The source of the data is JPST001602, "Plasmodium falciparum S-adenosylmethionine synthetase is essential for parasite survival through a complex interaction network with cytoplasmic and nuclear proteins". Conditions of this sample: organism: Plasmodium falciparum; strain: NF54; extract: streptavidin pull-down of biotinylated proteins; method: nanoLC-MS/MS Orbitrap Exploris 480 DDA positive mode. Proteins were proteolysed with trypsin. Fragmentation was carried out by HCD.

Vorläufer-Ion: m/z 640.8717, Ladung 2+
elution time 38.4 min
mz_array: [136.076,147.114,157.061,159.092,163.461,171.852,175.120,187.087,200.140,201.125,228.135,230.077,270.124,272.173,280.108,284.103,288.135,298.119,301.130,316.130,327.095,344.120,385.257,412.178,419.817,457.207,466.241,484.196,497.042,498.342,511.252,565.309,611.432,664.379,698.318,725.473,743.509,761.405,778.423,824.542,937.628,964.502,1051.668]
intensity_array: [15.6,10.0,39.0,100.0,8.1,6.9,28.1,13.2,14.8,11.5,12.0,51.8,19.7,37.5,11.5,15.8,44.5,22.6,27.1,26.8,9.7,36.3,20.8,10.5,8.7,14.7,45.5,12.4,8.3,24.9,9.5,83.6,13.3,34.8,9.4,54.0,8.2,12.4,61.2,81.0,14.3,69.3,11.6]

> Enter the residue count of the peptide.
11 residues.

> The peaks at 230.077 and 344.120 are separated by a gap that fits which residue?
The gap comes to 114.043. The residue that fits is asparagine (N), residue mass 114.043.

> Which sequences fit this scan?
NDNIVNILLPR, firm

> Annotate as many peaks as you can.
y1+ 175.120; b2+ 230.077; y2+ 272.173; a3+ 316.130; b3-NH3+ 327.095; b3+ 344.120; y3+ 385.257; b4+ 457.207; y4+ 498.342; y5+ 611.432; y6+ 725.473; y7+ 824.542; y8+ 937.628; y9+ 1051.668
Likely interfering peptide: EWWNVVGSFR (2+), giving y4+ 466.241; y5+ 565.309; y6+ 664.379; y7+ 778.423; y8+ 964.502